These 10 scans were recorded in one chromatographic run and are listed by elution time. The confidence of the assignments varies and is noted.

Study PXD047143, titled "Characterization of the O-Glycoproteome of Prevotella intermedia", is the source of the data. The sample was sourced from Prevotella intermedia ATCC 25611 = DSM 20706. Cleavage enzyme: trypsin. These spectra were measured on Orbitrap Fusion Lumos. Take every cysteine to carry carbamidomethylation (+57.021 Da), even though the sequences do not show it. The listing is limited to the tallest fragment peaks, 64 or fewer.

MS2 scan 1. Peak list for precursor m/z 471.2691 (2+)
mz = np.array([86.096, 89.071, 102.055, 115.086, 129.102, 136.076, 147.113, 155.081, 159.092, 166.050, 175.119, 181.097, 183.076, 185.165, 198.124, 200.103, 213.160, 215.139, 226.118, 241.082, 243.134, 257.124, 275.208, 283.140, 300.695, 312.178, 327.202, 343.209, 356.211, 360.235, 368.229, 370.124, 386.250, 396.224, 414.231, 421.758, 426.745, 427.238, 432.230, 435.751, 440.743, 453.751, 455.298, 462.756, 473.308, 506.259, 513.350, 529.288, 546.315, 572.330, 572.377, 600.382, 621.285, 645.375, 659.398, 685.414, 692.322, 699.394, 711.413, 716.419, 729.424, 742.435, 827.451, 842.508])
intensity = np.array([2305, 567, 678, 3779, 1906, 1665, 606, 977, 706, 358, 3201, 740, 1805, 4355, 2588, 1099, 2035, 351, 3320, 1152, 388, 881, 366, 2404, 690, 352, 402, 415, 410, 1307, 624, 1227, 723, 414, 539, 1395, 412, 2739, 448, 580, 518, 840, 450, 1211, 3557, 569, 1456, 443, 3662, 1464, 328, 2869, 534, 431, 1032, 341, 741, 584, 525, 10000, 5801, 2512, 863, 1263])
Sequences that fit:
- (+26)-AQGIWGKR: 85%
Bonds covered: 5 of 7
Order not fixed by the main ion series: A1-Q2, G6-K7
Annotation: y1 at 175.119; y3 at 360.235; y4 at 546.315; y5 at 659.398; y6 at 716.419; b2 at 226.118; b3 at 283.140; b4 at 396.224; y3-NH3 at 343.209; y4-NH3 at 529.288; y6-NH3 at 699.394; y7-NH3 at 827.451; y7-NH3^2+ at 414.231; a2 at 198.124; a4 at 368.229; precursor-NH3^2+ at 462.756; Imm-L/I at 86.096; Imm-W at 159.092

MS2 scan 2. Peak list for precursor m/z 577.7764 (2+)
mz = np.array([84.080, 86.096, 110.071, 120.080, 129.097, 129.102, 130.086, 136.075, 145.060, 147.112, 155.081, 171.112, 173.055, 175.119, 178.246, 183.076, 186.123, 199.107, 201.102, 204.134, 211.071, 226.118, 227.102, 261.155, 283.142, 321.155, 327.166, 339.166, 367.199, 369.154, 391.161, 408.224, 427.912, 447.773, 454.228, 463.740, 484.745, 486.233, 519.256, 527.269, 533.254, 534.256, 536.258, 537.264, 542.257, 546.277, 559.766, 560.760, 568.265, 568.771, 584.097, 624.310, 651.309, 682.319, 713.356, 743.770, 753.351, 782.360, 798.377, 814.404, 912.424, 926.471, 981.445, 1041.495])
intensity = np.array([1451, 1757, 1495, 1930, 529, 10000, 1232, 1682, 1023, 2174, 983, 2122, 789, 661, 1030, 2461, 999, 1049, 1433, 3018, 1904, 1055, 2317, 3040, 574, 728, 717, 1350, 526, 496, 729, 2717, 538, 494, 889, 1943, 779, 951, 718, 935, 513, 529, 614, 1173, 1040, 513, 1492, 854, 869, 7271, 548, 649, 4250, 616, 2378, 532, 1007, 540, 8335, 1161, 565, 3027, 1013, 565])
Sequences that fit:
- (ac)-ADKFNEFGGK: 90%
Bonds covered: 9 of 9
Order not fixed by the main ion series: none
Annotation: y1 at 147.112; y2 at 204.134; y3 at 261.155; y4 at 408.224; y5 at 537.264; y6 at 651.309; y7 at 798.377; y8 at 926.471; y8^2+ at 463.740; y9 at 1041.495; y1-H2O at 129.102; y1-NH3 at 130.086; y2-H2O at 186.123; y5-H2O at 519.256; b2-H2O at 211.071; b3-H2O at 339.166; b4-H2O at 486.233; precursor-H2O^2+ at 568.771; internal FNE at 391.161; Imm-K-NH3 at 84.080; Imm-F at 120.080

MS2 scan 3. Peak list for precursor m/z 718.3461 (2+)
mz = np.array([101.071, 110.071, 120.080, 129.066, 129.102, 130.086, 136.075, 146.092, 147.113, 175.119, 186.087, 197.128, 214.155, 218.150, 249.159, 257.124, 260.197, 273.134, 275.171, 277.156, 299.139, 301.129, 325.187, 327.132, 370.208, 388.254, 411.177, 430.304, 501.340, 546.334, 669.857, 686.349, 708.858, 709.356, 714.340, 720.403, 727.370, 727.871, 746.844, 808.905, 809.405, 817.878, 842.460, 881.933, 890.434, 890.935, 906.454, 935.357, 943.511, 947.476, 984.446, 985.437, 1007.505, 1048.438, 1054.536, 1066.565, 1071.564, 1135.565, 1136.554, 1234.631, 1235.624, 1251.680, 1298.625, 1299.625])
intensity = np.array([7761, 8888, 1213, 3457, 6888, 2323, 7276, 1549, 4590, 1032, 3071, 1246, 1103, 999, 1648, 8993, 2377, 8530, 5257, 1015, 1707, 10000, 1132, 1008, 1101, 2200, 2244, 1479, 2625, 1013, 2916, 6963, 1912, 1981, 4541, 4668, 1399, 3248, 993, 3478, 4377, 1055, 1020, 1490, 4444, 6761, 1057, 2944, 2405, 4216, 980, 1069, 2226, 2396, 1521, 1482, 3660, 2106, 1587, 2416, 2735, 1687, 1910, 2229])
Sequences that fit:
- HYQTM(ox)E(me)DLLGAK: 70%
- HYQTM(ox)ED(me)LLGAK: 20%
Same sequence; the site is what is uncertain.
Annotation, assuming the first: y1 at 147.113; y2 at 218.150; y3 at 275.171; y4 at 388.254; y5 at 501.340; y8 at 906.454; y9 at 1007.505; y10 at 1135.565; y11 at 1298.625; b2 at 301.129; b7 at 935.357; b8 at 1048.438; y1-H2O at 129.102; y1-NH3 at 130.086; y8-CH4SO at 842.460; y9-CH4SO at 943.511; y10-CH4SO at 1071.564; y11-CH4SO at 1234.631; b3-H2O at 411.177; b8-CH4SO at 984.446; a2 at 273.134; precursor-CH4SO^2+ at 686.349; Imm-Q at 101.071; Imm-H at 110.071; Imm-Y at 136.075; y11-CH4SO isotope at 1235.624; y11 isotope at 1299.625

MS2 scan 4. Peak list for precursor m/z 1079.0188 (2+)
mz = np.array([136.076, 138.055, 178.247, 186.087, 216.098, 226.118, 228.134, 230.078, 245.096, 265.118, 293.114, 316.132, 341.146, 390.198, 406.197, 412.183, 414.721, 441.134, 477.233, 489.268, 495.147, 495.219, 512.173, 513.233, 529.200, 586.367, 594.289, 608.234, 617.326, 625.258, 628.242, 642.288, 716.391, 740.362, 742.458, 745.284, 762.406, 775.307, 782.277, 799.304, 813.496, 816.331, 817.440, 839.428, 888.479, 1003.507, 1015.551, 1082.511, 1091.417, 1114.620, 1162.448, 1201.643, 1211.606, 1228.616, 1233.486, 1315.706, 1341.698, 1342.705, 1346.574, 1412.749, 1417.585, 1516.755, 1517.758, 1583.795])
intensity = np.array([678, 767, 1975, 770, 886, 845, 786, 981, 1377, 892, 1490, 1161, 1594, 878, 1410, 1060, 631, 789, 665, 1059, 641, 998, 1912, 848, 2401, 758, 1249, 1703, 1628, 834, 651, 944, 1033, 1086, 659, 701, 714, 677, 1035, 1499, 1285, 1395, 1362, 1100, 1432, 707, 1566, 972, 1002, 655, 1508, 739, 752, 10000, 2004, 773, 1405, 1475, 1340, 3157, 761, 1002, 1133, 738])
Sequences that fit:
- (+26)-AM(ox)AEEGNPNSVSDAGVGVLAAR: 85%
Bonds covered: 11 of 21
Order not fixed by the main ion series: A1-M2, G6-N7, S12-D13, G15-V16, G17-R22
Annotation: y6 at 586.367; y8 at 742.458; y9 at 813.496; y11 at 1015.551; y12 at 1114.620; y13 at 1201.643; y14 at 1315.706; y15 at 1412.749; y17 at 1583.795; b2 at 245.096; b3 at 316.132; b7 at 745.284

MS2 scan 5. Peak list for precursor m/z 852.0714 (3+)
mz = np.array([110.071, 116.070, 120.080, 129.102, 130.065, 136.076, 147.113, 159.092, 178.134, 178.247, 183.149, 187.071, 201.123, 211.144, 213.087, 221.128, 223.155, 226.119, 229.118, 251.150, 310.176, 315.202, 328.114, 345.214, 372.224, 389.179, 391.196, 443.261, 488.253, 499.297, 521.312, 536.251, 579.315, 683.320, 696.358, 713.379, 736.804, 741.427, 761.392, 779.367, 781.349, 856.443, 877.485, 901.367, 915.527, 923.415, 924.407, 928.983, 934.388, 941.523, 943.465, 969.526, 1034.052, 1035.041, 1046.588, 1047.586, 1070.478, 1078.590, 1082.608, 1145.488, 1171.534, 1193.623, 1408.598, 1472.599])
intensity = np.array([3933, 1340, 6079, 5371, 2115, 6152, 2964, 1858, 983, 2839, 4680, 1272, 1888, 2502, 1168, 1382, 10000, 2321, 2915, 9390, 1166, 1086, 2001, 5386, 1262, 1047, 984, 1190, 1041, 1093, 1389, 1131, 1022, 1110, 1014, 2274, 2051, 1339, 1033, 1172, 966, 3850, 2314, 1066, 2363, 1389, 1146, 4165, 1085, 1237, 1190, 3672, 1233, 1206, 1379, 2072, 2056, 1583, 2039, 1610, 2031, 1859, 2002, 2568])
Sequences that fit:
- KEDLLNE(me)IIPDDPNQAYDM(ox)YK: 40%
Annotation: y1 at 147.113; y2 at 310.176; y7 at 934.388; y9 at 1145.488; y12 at 1472.599; y12^2+ at 736.804; b6 at 713.379; b7 at 856.443; b8 at 969.526; b9 at 1082.608; y1-H2O at 129.102; y12-CH4SO at 1408.598; b6-NH3 at 696.358; a8 at 941.523; internal PDD at 328.114; Imm-Y at 136.076

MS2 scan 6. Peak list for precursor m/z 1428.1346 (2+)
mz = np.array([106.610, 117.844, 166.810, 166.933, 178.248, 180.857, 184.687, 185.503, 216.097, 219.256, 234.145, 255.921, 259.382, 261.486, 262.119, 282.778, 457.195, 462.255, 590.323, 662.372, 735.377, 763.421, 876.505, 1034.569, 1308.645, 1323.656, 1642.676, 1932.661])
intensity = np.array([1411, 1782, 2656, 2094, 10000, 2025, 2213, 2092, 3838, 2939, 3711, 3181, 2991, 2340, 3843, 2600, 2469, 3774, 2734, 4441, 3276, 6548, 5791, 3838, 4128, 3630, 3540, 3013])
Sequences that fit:
- FNTANVMDMN(deam)GMFANCSALTSLDLSK as its M+2 isotope: 75%
- FNTAN(deam)VMDMNGMFANCSALTSLDLSK as its M+2 isotope: 15%
Protein match: Chitinase (PI172_1014, A0AAD1BG53)
Annotation, assuming the first: y2 at 234.145; y4 at 462.255; y6 at 662.372; y7 at 763.421; y8 at 876.505; y10 at 1034.569; y12 at 1308.645; b2 at 262.119

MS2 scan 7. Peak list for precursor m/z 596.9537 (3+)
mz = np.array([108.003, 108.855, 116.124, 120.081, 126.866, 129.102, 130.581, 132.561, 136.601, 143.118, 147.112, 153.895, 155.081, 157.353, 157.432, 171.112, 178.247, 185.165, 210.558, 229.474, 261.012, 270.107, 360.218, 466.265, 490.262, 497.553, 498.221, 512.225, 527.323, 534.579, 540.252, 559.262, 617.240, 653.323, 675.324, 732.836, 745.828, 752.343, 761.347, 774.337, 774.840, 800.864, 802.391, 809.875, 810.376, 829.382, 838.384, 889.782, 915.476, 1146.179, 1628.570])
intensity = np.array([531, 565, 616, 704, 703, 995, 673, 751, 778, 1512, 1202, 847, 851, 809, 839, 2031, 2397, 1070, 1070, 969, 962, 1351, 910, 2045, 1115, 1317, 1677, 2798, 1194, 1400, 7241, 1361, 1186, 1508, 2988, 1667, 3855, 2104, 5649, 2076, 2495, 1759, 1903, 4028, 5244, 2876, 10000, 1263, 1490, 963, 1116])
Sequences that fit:
- LGPGDAVFIDIYGASQK with a calcium ion in place of two protons (+37.947 Da); the site is not settled: 90%
Annotation: y1 at 147.112; y5 at 490.262; y6 at 653.323; y12^2+ at 675.324; y13^2+ at 732.836; y14^2+ at 761.347; y15^2+ at 809.875; y15^3+ at 540.252; y16^2+ at 838.384; y16^3+ at 559.262; b2 at 171.112; y1-H2O at 129.102; y14-H2O^2+ at 752.343; y15-H2O^2+ at 800.864; y16-H2O^2+ at 829.382; a2 at 143.118; internal GP at 155.081; internal PGD at 270.107; Imm-F at 120.081; y15^2+ isotope at 810.376

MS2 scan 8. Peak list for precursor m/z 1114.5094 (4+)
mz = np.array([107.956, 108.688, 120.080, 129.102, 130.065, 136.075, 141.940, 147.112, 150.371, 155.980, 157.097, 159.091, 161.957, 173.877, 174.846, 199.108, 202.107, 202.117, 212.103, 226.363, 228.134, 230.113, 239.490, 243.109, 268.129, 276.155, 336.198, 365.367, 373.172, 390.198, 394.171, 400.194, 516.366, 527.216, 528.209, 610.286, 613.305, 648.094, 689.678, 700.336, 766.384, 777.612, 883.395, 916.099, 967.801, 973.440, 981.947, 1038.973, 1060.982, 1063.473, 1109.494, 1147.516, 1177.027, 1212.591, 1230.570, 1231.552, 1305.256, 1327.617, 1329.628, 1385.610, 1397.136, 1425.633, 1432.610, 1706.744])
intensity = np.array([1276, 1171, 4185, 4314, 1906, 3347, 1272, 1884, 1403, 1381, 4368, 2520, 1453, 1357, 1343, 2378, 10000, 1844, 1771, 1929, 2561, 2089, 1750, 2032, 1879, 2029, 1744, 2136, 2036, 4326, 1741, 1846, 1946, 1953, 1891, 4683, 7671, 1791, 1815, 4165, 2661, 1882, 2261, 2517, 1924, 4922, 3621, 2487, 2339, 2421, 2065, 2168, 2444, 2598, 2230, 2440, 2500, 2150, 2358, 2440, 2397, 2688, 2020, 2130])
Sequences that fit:
- RVGANDSPTSQVDNDNKYWIAQGQAMFNLSNM(ox)LCGYNEK as its M+3 isotope: 45%
- RVGANDSPTSQVDNDNKYWIAQGQAM(ox)FNLSNMLCGYNEK as its M+3 isotope: 35%
Same sequence; the site is what is uncertain.
Annotation, assuming the first: y1 at 147.112; y2 at 276.155; y3 at 390.198; y5 at 610.286; y7 at 883.395; b6 at 613.305; b7 at 700.336; b12 at 1212.591; b13 at 1327.617; b22^2+ at 1230.570; y1-H2O at 129.102; y3-NH3 at 373.172; y4-H2O^2+ at 268.129; b2-NH3^2+ at 120.080; precursor-NH3^4+ at 1109.494; internal VGA at 228.134; internal GAN at 243.109; Imm-Y at 136.075; Imm-W at 159.091

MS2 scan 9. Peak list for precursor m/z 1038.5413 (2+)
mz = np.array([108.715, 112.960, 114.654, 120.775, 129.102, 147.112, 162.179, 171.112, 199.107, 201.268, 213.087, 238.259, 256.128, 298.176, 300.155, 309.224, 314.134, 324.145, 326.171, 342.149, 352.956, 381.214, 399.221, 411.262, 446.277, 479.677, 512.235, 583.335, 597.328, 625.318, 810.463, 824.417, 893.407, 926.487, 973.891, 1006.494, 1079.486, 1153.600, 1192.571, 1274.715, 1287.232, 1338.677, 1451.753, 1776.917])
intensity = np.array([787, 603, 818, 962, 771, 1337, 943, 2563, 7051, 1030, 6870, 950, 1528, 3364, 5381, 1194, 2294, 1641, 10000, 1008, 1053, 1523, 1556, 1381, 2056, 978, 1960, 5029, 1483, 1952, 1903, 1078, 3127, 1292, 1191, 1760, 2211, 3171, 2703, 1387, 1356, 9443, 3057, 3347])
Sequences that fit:
- (+26)-TATPDIIGQLDDNIHWIK: 85%
Bonds covered: 10 of 17
Protein match: Urocanate hydratase (hutU, A0A2A6EE48)
Order not fixed by the main ion series: T1-A2, P4-D5, G8-Q9, L10-D12, N13-I14, W16-I17
Annotation: y1 at 147.112; y3 at 446.277; y4 at 583.335; y6 at 810.463; y9 at 1153.600; y11 at 1338.677; y12 at 1451.753; y15 at 1776.917; b2 at 199.107; b3 at 300.155; b5 at 512.235; b6 at 625.318; y1-H2O at 129.102; a2 at 171.112; internal PD at 213.087; internal TPD at 314.134; internal HW at 324.145; internal PDI at 326.171; internal DIIG at 399.221

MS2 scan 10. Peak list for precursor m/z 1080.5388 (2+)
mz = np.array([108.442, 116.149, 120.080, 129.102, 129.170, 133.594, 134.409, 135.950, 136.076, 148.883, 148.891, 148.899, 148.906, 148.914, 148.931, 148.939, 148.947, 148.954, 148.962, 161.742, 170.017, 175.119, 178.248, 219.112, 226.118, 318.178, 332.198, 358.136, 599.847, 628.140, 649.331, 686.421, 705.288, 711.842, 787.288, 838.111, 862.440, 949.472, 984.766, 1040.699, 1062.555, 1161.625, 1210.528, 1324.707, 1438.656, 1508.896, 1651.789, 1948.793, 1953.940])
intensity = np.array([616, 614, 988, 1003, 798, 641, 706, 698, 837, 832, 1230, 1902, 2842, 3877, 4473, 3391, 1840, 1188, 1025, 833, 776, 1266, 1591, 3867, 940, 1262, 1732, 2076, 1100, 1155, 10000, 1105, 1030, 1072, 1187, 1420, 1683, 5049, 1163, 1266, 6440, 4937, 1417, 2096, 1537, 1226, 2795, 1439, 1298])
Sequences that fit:
- FALLDM(ox)EYVLSNVPAYE(me)R: 90%
Bonds covered: 9 of 17
Order not fixed by the main ion series: F1-A2, L4-Y8, N12-V13, P14-Y16
Annotation: y1 at 175.119; y2 at 318.178; y5 at 649.331; y7 at 862.440; y8 at 949.472; y9 at 1062.555; y10 at 1161.625; b2 at 219.112; b3 at 332.198; y14-CH4SO at 1651.789; Imm-F at 120.080; Imm-Y at 136.076